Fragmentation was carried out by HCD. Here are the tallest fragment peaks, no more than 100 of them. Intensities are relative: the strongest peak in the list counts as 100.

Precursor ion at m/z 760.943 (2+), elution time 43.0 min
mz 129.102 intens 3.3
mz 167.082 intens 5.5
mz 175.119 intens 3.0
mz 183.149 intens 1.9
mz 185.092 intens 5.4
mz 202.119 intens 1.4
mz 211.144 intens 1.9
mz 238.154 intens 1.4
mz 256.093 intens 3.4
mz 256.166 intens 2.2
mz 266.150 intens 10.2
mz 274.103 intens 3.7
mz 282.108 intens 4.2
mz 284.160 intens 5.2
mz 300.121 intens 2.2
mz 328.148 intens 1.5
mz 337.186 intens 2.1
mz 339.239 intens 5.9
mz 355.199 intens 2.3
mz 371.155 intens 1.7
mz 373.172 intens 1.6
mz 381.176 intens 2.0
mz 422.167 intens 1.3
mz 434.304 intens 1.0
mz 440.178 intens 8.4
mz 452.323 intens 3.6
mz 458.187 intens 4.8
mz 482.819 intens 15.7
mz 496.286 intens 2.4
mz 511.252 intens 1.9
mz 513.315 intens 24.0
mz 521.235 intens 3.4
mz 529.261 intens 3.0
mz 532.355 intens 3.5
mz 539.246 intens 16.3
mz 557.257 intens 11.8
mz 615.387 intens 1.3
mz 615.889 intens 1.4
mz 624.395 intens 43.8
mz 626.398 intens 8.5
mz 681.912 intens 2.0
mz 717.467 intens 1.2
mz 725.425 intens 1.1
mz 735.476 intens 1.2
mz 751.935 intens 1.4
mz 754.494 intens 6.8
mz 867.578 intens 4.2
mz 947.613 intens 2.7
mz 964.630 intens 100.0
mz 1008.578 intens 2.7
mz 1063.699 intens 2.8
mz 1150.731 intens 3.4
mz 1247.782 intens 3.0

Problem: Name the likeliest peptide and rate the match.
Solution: ASDPSVPLKIPLQR [0.99]

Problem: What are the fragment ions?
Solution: 175.119 is y1 +R, 513.315 is y4 +PLQ, 626.398 is y5 +I, 754.494 is y6 +K, 867.578 is y7 +L, 964.630 is y8 +P, 482.819 is y8++, 1063.699 is y9 +V, 532.355 is y9++, 1150.731 is y10 +S, 1247.782 is y11 +P, 624.395 is y11++, 681.912 is y12++ +D, 725.425 is y13++ +S, 274.103 is b3 +ASD, 371.155 is b4 +P, 458.187 is b5 +S, 557.257 is b6 +V, 1008.578 is b10, 496.286 is y4-NH3, 947.613 is y8-NH3, 615.387 is y11-H2O++, 256.093 is b3-H2O, 440.178 is b5-H2O, 539.246 is b6-H2O, 529.261 is a6, 751.935 is precursor-H2O++, 167.082 is PS-H2O internal, 183.149 is PL-CO internal, 185.092 is PS internal, 211.144 is PL internal, 266.150 is PSV-H2O internal, 282.108 is SDP-H2O internal, 284.160 is PSV internal, 300.121 is SDP internal, 339.239 is PLK internal, 452.323 is PLKI internal, 615.889 is y11-H2O++ isotope

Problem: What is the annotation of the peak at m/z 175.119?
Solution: Peak at m/z 175.119, assigned y1: the last residue (R), charge 1+.